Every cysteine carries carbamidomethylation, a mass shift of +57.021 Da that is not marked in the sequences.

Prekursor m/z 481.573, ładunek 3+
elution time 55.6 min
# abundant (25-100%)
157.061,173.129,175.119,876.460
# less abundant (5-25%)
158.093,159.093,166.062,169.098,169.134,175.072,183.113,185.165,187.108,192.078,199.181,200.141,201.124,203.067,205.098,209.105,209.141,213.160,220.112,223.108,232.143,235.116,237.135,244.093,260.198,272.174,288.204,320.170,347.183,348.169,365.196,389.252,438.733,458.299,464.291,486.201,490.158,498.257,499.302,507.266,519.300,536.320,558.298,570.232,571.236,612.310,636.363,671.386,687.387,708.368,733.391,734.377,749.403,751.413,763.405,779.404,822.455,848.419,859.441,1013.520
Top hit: SDQVHPAGDFTLR (prob. 99%)
PTMs: none
Formula: C62H95N19O21
Monoisotopic mass: 1441.6950 Da
Intensity explained: 40%
Backbone bonds with an ion: 9 of 12
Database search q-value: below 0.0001
Stretches of unproven order: S1-D2, Q3-V4, G8-D9
Fragment annotation: 876.460 is y8, 175.119 is y1, 175.072 is a2, 536.320 is y4, 708.368 is y6, 779.404 is y7, 203.067 is b2, 389.252 is y3, 438.733 is y8^2, 498.257 is y9-H2O^2, 1013.520 is y9, 244.093 is internal AGD, 365.196 is internal QVH, 507.266 is y9^2, 288.204 is y2, 612.310 is y11-NH3^2, 158.093 is y1-NH3, 859.441 is y8-NH3

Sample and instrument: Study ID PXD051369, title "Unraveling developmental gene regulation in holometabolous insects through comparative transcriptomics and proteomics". The sample originates from Bombyx mori. Sample details: material: whole animal; time: pupa, day 3 post-pupation; stage: pupa. Proteolytic enzyme: trypsin. Instrument: Orbitrap Exploris 480 (fragmentation by HCD).